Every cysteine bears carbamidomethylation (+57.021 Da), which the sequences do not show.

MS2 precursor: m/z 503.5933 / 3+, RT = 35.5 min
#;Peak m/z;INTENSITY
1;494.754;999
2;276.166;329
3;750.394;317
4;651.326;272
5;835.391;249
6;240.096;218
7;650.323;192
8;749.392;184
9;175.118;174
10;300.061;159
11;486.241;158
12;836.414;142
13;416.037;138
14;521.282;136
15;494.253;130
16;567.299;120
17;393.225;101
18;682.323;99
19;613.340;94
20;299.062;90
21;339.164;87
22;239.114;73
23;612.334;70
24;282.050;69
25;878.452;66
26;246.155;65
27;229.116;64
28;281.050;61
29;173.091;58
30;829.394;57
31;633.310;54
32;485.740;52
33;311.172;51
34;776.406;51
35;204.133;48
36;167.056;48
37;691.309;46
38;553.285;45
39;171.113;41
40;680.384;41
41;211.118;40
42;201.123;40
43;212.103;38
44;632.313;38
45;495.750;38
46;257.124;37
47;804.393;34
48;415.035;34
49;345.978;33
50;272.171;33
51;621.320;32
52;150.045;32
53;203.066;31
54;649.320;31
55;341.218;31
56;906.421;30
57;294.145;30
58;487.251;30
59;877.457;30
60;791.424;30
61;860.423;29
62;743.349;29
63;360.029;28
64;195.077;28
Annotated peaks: y1 at 175.118 | y2 at 272.171 | b5 at 553.285 | y5 at 567.299 | y6 at 680.384 | b6 at 682.323 | b7 at 829.394
Likeliest peptide: NRPNAEFLSAHPR (90%)
PTMs: none
Monoisotopic mass: 1507.7644 Da
Intensity explained: 9%
Neutral mass: 1507.758 Da
Another precursor seems to contribute: QQVEQFAR (2+), giving y2 at 246.155 | b2 at 257.124 | y3 at 393.225 | y4 at 521.282 | y5 at 650.323 | y6 at 749.392 | y7 at 877.457

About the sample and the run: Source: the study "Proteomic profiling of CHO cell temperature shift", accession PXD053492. The analysed material came from Cricetulus griseus. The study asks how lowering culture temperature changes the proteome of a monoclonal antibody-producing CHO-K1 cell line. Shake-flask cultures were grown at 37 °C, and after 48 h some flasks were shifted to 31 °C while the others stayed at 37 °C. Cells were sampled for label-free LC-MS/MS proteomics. Experimental condition: strain: CHO-K1 (monoclonal antibody producing); material: cells; medium: SFM-II; treatment: temperature shift to 31 °C. Proteins were subjected to digestion with trypsin. Instrument used: Orbitrap Eclipse. Fragmentation used: HCD.